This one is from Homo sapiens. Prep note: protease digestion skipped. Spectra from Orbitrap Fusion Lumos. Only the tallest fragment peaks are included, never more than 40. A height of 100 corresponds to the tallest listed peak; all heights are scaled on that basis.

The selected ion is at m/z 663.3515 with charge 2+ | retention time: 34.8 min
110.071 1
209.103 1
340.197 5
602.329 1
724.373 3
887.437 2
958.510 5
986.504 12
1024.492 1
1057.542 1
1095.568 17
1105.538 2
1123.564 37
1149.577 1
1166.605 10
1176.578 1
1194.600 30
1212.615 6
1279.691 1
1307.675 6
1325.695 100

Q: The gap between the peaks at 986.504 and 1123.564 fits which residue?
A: gap=137.060; residue=histidine (H); residue mass=137.059

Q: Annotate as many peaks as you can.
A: y3 +HAL = 340.197; y5 +YV = 602.329; b6 = 724.373; b7 +Y = 887.437; b8 +V = 986.504; b9 +H = 1123.564; b10 +A = 1194.600; a8 = 958.510; a9 = 1095.568; a10 = 1166.605; precursor = 1325.695; imm. H = 110.071

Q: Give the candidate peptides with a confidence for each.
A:
- [Gln->pyro-Glu]-QVKRNDYVHAL (prob. 0.99)

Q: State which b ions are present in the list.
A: b6, b7, b8, b9 and b10.

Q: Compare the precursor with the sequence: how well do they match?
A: Error -0.3 ppm vs. calculated m/z 663.3517.